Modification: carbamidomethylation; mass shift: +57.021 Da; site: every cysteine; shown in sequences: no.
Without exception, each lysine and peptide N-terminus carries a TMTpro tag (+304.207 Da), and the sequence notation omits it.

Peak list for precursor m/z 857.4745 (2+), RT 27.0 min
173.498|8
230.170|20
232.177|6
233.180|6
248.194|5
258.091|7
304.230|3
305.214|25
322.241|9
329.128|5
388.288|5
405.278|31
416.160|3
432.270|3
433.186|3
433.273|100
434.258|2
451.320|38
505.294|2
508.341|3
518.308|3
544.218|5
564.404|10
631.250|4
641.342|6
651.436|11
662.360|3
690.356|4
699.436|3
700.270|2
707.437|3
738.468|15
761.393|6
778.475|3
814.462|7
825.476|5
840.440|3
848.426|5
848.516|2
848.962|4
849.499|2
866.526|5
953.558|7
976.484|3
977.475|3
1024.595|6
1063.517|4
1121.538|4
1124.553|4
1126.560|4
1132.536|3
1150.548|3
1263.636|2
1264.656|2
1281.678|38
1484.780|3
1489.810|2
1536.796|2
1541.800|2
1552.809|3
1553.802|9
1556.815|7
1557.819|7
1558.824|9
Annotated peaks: y1 = 451.32 | y2 = 564.40 | y3 = 651.44 | y4 = 738.47 | y5 = 866.53 | y6 = 953.56 | y7 = 1024.60 | y9 = 1281.68 | y9^2+ = 641.34 | b1 = 433.27 | b3 = 690.36 | b4 = 761.39 | b5 = 848.43 | b6 = 976.48 | b7 = 1063.52 | b8 = 1150.55 | b9 = 1263.64 | y5-H2O = 848.52 | y5-NH3 = 849.50 | y9-NH3 = 1264.66 | b8-H2O = 1132.54 | a1 = 405.28 | a3 = 662.36 | prec-NH3^2+ = 848.96 | internal-PC = 258.09 | internal-PCA = 329.13 | internal-PCAS = 416.16 | internal-PCASQ = 544.22 | internal-PCASQS = 631.25 | cleaved tag = 305.21
Top hit: QPCASQSSLK [confident]
Elemental formula: C60[13C]14H126N16[15N]4O23S | Calculated mass: 1712.9377 Da | Explained intensity: 69% | Backbone bonds with an ion: 8 of 9 | Precursor neutral mass: 1712.934 Da

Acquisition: The biological material was derived from Rattus norvegicus. Recorded for this sample: material: whole brain. Digestion protease: trypsin. Acquired on Orbitrap Fusion with HCD.